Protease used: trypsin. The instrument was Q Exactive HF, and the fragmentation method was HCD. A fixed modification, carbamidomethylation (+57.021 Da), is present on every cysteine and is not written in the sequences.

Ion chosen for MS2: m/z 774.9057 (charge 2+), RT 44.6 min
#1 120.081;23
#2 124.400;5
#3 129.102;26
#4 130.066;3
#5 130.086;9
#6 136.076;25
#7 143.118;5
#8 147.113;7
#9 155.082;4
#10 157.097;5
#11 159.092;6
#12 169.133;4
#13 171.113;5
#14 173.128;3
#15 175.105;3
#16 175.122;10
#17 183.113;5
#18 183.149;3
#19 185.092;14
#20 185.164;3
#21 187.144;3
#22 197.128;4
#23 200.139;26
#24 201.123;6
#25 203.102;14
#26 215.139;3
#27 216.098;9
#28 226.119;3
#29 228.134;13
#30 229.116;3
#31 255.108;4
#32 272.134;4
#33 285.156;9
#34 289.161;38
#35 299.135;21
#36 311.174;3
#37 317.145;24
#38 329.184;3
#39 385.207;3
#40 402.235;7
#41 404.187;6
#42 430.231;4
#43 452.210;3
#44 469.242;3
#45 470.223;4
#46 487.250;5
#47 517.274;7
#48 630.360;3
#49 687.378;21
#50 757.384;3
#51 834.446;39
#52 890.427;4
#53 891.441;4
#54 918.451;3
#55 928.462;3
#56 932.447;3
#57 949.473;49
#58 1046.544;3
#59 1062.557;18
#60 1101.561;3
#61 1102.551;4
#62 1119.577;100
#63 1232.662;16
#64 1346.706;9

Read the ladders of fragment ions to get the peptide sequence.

Taking the precursor at m/z 774.9057 with its charge of 2+, we get a neutral mass of 1547.797 Da.

y fragments, read from the C-terminus, starting with one water and one proton (19.018):
y2 289.161: +270.143 = maybe N + R; order not shown
y3 404.187: +115.026 = D
y4 517.274: +113.087 = L/I
y5 630.360: +113.086 = L/I
y6 687.378: +57.018 = G
y7 834.446: +147.068 = F
y8 949.473: +115.027 = D
y9 1062.557: +113.084 = L/I
y10 1119.577: +57.020 = G
y11 1232.662: +113.085 = L/I
y12 1346.706: +114.044 = N
From the last y ion to the intact peptide (MH+): 202.10 = tentatively T + T

b ions, from the N-terminus, starting at a proton (1.007):
b2 203.102: +202.095 = maybe A + M, or T + T; order not shown
b3 317.145: +114.043 = N
b4 430.231: +113.086 = L/I
b5 487.250: +57.019 = G

From these steps alone: [gap 202.095]NLGLDFGLLD[gap 270.143]. Any L could be I.

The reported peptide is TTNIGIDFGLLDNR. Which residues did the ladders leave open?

202.095 = TT (calculated 202.095)
270.143 = NR (calculated 270.144)
The peptide's calculated mass is 1547.794 Da.

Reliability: confident
Peak assignments: y10 (1119.577), y8 (949.473), y7 (834.446), y2 (289.161), int(NI-28) (200.139), b3 (317.145), Imm-F (120.081), b3-18 (299.135), y6 (687.378), y9 (1062.557), y11 (1232.662), b2-18 (185.092), b2 (203.102), int(NI) (228.134), y12 (1346.706), int(NIG) (285.156), int(TN) (216.098), a4 (402.235), y4 (517.274), int(ID-28) (201.123), y3 (404.187), int(IG-28) (143.118), b5 (487.250), int(IG) (171.113), y10-17 (1102.551), b4 (430.231), y2-17 (272.134), b5-17 (470.223), y5 (630.360), int(ID) (229.116), int(TNI) (329.184), a2 (175.105), y8-17 (932.447), b5-18 (469.242), y10-18 (1101.561), int(TNI-18) (311.174)